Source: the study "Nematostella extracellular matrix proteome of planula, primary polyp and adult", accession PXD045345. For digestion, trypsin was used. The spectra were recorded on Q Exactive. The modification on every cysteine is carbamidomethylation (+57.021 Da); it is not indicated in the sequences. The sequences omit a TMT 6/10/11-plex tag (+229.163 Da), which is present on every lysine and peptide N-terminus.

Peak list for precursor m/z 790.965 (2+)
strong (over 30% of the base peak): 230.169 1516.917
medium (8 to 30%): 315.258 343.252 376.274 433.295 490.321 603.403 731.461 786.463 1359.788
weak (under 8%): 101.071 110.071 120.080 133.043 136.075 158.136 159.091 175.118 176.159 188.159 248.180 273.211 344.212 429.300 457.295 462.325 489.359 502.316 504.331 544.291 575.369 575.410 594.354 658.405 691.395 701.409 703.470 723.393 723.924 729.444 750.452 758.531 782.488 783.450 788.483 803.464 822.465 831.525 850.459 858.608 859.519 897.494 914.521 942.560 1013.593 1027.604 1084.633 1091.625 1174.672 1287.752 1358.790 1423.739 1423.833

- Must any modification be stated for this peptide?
  Yes. To report: oxidation on M7.

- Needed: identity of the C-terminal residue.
  The residue is lysine (K).

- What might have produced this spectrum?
  LFLQGAM[Oxidation]AAGK - 99%

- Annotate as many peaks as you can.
  intact tag at 230.169, b1 at 343.252, b2 at 490.321, y7-CH4SO at 786.463, y1 at 376.274, a1 at 315.258, b3 at 603.403, b4 at 731.461, y2 at 433.295, y4 at 575.369, y10-CH4SO at 1174.672, y8-CH4SO at 914.521, b6 at 859.519, y5-CH4SO at 658.405, y3 at 504.331, y9-CH4SO at 1027.604, a2 at 462.325, b5 at 788.483, F immonium at 120.080, a4 at 703.470, a3 at 575.410, y6-CH4SO at 729.444, y7 at 850.459, b9-CH4SO at 1084.633, b8-CH4SO at 1013.593, Q immonium at 101.071, a6 at 831.525, b7-CH4SO at 942.560